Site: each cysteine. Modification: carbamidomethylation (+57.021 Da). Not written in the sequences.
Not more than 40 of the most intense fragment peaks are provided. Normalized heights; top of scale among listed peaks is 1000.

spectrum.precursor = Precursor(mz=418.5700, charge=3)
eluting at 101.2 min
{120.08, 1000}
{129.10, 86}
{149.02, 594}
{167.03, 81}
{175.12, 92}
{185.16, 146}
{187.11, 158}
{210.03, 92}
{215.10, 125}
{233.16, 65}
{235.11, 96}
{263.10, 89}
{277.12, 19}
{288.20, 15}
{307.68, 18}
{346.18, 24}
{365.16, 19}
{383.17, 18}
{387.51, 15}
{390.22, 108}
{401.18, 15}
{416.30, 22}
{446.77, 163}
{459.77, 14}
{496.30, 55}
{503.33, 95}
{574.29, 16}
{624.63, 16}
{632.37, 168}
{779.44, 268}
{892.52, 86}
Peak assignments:
175.12 → y1
416.30 → y3
503.33 → y4
632.37 → y5
779.44 → y6
390.22 → y6++
892.52 → y7
446.77 → y7++
496.30 → y8++
263.10 → b2
307.68 → y5-H2O++
235.11 → a2
187.11 → internal DV-CO
215.10 → internal DV
277.12 → internal FE
120.08 → immonium F
Match: FDVLFESLKR [99%]
Formula: C59H92N14O16
Calculated mass: 1252.6816 Da
Backbone bonds with an ion: 7 of 9
Protein: Insulin-degrading enzyme (CELE_F44E7.4, O16249)
Location: 700-709
Species: Caenorhabditis elegans
Order not fixed by the main ion series: F1-D2, L8-K9

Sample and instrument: organism=Caenorhabditis elegans. Recorded for this sample: material: whole worms; extract: tryptic digest of worm lysate. Cleavage enzyme: trypsin. The data come from Q Exactive.